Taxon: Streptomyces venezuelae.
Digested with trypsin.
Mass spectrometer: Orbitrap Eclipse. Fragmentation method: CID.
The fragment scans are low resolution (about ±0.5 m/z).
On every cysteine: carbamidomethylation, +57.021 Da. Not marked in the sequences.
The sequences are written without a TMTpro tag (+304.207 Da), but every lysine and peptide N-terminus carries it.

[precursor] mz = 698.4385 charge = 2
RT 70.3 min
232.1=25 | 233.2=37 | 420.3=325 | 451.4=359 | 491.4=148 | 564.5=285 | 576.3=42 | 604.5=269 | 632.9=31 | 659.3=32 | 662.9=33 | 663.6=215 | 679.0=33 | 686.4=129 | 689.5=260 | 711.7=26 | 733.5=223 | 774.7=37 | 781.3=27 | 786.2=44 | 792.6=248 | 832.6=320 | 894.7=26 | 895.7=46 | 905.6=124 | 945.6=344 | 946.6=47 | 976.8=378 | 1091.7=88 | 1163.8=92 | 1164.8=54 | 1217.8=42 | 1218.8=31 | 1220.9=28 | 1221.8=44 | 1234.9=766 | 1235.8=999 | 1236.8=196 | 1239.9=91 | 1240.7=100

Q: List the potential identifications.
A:
1. DAIEVLK, 99%

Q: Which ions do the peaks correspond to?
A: 451.4 [y1]; 564.5 [y2]; 663.6 [y3]; 792.6 [y4]; 905.6 [y5]; 976.8 [y6]; 420.3 [b1]; 491.4 [b2]; 604.5 [b3]; 733.5 [b4]; 832.6 [b5]; 945.6 [b6]; 774.7 [y4-H2O]; 576.3 [a3]; 689.5 [p-H2O++]; 946.6 [b6 isotope]

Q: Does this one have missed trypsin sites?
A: No.